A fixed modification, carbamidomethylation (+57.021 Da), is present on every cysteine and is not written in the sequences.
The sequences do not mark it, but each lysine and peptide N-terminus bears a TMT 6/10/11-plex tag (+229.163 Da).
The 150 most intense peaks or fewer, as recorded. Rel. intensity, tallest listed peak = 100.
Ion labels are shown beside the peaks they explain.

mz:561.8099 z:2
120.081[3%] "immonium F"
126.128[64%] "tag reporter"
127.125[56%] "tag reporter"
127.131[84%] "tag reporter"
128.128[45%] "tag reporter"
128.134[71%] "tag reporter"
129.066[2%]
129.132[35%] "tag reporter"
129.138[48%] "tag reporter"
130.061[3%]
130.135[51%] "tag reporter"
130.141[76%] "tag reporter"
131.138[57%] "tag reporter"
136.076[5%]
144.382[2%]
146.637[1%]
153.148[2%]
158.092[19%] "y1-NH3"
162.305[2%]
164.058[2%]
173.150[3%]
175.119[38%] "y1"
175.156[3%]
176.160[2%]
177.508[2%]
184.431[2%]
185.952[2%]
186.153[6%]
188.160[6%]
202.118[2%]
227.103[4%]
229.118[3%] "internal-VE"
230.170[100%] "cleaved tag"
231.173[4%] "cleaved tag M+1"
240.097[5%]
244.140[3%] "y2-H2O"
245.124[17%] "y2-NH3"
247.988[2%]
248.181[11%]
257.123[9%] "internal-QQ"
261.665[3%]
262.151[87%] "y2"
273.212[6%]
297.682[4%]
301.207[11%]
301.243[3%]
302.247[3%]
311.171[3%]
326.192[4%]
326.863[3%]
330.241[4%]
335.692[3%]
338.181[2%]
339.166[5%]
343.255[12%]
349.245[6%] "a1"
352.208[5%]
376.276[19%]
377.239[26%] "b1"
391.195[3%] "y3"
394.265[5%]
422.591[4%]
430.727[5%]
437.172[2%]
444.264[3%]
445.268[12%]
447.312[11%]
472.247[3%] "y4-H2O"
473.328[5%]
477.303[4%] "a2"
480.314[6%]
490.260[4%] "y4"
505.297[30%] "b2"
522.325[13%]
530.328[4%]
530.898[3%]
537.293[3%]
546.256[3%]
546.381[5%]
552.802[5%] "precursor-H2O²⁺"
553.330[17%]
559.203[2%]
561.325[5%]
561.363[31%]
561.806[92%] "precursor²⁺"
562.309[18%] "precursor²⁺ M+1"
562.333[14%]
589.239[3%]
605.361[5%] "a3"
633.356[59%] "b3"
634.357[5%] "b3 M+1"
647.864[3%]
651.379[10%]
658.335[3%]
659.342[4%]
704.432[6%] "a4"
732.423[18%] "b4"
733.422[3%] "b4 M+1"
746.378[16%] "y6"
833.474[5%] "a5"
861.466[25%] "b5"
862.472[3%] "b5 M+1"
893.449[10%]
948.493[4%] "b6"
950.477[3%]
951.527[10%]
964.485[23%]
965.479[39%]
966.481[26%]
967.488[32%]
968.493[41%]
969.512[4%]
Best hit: FQQVESR
Estimated probability: 0.99
Mods: only the fixed ones
Elemental formula: C46[13C]4H80N13[15N]O15
Theoretical neutral mass: 1121.6032 Da
Share of listed intensity explained: 70%
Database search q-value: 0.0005
Order not shown by the fragments: none

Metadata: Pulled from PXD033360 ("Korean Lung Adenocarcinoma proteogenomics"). Organism: Homo sapiens. The digesting enzyme was trypsin. Note that the data were acquired on Q Exactive with HCD fragmentation.